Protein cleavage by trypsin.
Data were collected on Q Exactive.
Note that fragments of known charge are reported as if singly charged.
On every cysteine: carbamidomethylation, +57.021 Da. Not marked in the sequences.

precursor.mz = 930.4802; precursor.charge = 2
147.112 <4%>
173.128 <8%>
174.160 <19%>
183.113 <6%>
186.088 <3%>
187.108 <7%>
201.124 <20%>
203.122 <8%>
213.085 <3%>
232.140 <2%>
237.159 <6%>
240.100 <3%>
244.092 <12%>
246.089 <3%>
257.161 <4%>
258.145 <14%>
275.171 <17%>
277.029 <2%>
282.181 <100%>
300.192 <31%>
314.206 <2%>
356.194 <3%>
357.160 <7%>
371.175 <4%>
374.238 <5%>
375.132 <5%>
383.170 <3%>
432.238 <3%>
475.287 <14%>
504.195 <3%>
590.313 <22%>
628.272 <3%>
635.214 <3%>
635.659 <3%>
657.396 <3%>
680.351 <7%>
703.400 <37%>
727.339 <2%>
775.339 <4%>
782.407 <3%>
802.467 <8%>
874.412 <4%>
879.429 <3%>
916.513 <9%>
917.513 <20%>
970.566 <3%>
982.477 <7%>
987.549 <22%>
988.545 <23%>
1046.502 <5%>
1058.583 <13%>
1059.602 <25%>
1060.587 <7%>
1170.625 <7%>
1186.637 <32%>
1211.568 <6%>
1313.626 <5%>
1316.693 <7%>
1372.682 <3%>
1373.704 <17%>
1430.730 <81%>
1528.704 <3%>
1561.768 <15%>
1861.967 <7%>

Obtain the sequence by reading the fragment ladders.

Precursor m/z 930.4802 at 2+ works out to 1858.946 Da neutral mass.

y ions in order from the C-terminus, measured from water plus a proton (19.018):
y1 147.112: +128.094 = K
y2 275.171: +128.059 = Q
y3 374.238: +99.067 = V
y4 475.287: +101.049 = T
y5 590.313: +115.026 = a gap consistent with D
y6 703.400: +113.087 = L/I
y7 802.467: +99.067 = V
y8 916.513: +114.046 = N
y9 987.549: +71.036 = A
y10 1058.583: +71.034 = A
y11 1186.637: +128.054 = Q
Step from the last y ion to MH+: 673.32 = residues not identified by this step

Beginning at a proton (1.007), read the b ions from the N-terminus:
b2 201.124: +200.117 = a gap that fits L/I + S, or T + V (order open)
b3 300.192: +99.068 = V

Joining the ladders at b 300.192 and y 1186.637: 374.13 = residues not identified by this step

So far the sequence reads <200.117>V<374.13>QAANVL<115.026>TVQK, with masses in place of the unread parts. Any L could be I.

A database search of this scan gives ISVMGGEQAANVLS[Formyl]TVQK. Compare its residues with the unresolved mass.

The gap of 200.117 is IS, calculated 200.116.
The gap of 374.13 is MGGE, calculated 374.126.
The gap of 115.026 is S[Formyl], calculated 115.027.
The peptide's calculated mass is 1858.946 Da.

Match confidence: 85%
Labelled peaks:
m/z 282.181: b3-H2O
m/z 703.400: y6
m/z 1186.637: y11
m/z 300.192: b3
m/z 988.545: y9 isotope
m/z 987.549: y9
m/z 590.313: y5
m/z 201.124: b2
m/z 275.171: y2
m/z 258.145: y2-NH3
m/z 475.287: y4
m/z 1058.583: y10
m/z 244.092: GGE internal
m/z 916.513: y8
m/z 173.128: a2
m/z 802.467: y7
m/z 187.108: SV internal
m/z 183.113: b2-H2O
m/z 375.132: MGGE internal
m/z 374.238: y3
m/z 147.112: y1
m/z 257.161: y2-H2O
m/z 186.088: AN internal
m/z 356.194: AANV internal
m/z 246.089: MGG internal